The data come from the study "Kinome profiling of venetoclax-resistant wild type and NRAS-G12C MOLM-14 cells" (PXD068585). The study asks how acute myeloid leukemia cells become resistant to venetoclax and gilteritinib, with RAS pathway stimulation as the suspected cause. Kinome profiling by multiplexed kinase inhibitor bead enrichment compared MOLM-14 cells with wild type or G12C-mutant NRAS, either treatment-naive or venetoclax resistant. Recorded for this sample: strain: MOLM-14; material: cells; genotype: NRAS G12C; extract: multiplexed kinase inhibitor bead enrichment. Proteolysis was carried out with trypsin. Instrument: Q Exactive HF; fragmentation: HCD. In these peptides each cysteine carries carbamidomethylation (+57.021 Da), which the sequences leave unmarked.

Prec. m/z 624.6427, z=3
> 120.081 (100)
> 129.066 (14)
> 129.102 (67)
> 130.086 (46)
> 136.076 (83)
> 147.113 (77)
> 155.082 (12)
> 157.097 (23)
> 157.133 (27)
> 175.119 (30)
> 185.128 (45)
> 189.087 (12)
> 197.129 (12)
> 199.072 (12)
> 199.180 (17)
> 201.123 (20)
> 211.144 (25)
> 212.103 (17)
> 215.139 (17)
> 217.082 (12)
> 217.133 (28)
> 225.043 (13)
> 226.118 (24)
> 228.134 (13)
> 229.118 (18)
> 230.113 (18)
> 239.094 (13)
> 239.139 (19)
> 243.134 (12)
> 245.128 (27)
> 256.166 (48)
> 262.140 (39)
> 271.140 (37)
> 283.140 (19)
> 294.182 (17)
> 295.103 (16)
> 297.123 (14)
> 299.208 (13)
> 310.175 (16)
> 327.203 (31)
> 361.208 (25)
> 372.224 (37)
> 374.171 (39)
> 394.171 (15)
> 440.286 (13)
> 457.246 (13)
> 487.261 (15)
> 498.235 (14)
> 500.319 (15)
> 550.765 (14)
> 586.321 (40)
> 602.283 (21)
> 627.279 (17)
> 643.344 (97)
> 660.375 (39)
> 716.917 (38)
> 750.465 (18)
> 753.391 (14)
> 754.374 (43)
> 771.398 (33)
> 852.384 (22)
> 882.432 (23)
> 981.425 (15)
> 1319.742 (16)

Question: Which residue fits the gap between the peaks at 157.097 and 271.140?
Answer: The peaks are 114.043 apart, matching asparagine (N) with residue mass 114.043.

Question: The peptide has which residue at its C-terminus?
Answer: K, that is, lysine.

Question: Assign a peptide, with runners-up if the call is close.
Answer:
- VGNPFELDTQQGPQVDK (0.99)

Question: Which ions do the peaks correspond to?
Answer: 120.081 [imm. F], 643.344 [y6], 147.113 [y1], 129.102 [a2], 130.086 [y1-NH3], 754.374 [y7-NH3], 586.321 [y5], 262.140 [y2], 374.171 [int(PFE)], 271.140 [b3], 771.398 [y7], 361.208 [y3], 157.097 [b2], 882.432 [y8-NH3], 602.283 [int(PFELD)], 283.140 [int(QGP)], 627.279 [b6-NH3], 753.391 [y7-H2O], 498.235 [b5-NH3]
Apparently also in the isolation window: LAAAILGGVDQIHIKPGAK [z=3] - 185.128 [b2], 256.166 [b3], 327.203 [b4], 372.224 [y4], 440.286 [b5], 500.319 [y5], 750.465 [y7], 1319.742 [y13]